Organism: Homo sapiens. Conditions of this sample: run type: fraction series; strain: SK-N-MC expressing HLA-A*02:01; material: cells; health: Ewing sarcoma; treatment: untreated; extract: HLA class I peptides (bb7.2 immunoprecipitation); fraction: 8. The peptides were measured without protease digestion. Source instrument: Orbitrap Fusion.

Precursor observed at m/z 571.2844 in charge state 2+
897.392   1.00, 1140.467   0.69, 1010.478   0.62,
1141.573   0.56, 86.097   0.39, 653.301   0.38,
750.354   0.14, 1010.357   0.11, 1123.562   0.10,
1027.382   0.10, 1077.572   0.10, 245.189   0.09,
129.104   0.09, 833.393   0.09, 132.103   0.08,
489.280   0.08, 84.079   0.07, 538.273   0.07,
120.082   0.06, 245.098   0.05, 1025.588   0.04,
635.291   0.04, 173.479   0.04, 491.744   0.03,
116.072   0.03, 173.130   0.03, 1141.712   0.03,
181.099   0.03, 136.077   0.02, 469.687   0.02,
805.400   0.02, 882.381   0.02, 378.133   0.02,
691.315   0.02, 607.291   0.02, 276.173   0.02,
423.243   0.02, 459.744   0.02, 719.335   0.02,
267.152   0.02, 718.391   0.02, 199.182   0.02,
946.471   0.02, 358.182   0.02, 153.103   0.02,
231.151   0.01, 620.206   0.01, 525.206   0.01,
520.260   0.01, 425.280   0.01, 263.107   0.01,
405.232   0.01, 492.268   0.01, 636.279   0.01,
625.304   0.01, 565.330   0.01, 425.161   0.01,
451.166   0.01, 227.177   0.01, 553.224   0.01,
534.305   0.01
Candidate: KFFDDPM(+15.99)LL (99%)
Modifications: oxidation on M7; Molecular formula: C54H80N10O15S; Calculated monoisotopic mass: 1140.5525 Da; Matched intensity: 68%; Backbone bonds with an ion: 7 of 8; Protein match: 116 kDa U5 small nuclear ribonucleoprotein component (EFTUD2, Q15029); Order not fixed by the main ion series: K1-F2
Interpreted peaks: 132.103 is y1, 245.189 is y2, 489.280 is y4, 719.335 is y6, 276.173 is b2, 423.243 is b3, 538.273 is b4, 653.301 is b5, 750.354 is b6, 897.392 is b7, 1010.478 is b8, 227.177 is y2-H2O, 425.280 is y4-CH4SO, 405.232 is b3-H2O, 520.260 is b4-H2O, 635.291 is b5-H2O, 636.279 is b5-NH3, 833.393 is b7-CH4SO, 625.304 is a5, 1141.573 is precursor, 245.098 is int(PM(+15.99)), 263.107 is int(FD), 358.182 is int(PM(+15.99)L), 378.133 is int(FDD), 525.206 is int(FFDD), 86.097 is L/I immonium, 120.082 is F immonium